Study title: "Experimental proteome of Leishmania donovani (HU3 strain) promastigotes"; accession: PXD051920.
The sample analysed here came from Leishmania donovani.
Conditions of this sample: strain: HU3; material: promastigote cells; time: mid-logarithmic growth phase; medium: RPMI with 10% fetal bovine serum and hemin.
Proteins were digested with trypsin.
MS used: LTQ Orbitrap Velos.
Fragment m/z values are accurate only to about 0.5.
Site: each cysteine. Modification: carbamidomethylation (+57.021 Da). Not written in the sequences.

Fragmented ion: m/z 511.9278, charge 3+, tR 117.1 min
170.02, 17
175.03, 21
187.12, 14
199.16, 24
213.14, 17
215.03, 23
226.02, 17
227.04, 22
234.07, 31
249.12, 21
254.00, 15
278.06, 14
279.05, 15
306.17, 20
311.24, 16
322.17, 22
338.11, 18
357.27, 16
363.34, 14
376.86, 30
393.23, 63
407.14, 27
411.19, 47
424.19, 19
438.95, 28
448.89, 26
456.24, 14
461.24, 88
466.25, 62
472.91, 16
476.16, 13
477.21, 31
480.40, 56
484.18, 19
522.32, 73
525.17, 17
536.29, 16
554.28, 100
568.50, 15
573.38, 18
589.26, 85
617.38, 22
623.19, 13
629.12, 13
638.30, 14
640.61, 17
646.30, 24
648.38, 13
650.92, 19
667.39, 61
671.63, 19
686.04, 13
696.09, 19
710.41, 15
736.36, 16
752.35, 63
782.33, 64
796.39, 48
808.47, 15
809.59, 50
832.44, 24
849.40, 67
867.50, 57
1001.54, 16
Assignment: DKFYIDYQNLSK [99%]
Mods: none
Monoisotopic mass: 1532.7511 Da
Error: +6.8 ppm
Intensity explained: 34%
Bonds covered: 7 of 11
Residues whose order the peaks leave open: D1-K2, F3-Y4, N9-L10, S11-K12
Peak identities:
- 234.07: y2
- 461.24: y4
- 589.26: y5
- 752.35: y6
- 376.86: y6^2
- 867.50: y7
- 646.30: y10^2
- 554.28: b4
- 667.39: b5
- 782.33: b6
- 650.92: b10^2
- 227.04: b2-17